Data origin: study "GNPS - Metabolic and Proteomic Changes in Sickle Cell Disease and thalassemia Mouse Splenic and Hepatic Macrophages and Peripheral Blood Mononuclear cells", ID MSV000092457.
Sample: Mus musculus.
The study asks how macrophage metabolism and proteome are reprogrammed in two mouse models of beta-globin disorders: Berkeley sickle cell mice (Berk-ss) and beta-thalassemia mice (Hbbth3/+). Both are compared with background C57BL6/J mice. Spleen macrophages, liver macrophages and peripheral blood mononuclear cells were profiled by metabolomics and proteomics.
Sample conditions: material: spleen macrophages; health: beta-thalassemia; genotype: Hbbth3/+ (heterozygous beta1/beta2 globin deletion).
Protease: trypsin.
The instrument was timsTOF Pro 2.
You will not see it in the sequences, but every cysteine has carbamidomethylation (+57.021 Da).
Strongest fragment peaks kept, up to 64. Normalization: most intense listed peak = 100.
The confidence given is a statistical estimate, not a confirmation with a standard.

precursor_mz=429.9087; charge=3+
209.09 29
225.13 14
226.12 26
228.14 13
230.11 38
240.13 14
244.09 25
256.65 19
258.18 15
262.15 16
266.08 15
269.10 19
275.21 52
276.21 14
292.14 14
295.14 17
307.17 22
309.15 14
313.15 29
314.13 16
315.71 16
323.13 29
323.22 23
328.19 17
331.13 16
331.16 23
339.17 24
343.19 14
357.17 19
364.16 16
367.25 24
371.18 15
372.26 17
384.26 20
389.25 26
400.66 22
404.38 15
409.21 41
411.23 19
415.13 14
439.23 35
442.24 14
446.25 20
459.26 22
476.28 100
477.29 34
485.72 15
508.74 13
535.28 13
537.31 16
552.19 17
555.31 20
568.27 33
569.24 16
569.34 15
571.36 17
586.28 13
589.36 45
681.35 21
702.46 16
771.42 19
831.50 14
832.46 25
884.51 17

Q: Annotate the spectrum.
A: 275.21 y2, 389.25 y3, 476.28 y4, 589.36 y5, 702.46 y6, 831.50 y7, 230.11 b2, 343.19 b3, 586.28 b5, 459.26 y4-NH3, 571.36 y5-H2O, 439.23 b4-H2O, 568.27 b5-H2O, 681.35 b6-H2O, 339.17 internal INE-H2O, 357.17 internal INE

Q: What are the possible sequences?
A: QTINEILSNKK (near certain, 99%)

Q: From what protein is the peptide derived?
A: Protein-arginine deiminase type-4 (Padi4, Q9Z183), residues 523 to 533.

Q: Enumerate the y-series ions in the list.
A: y2, y3, y4, y5, y6 and y7.

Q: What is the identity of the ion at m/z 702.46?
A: Assignment for m/z 702.46: y6, i.e. the last 6 residues (ILSNKK), charge 1+.

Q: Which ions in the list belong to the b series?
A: b2, b3 and b5.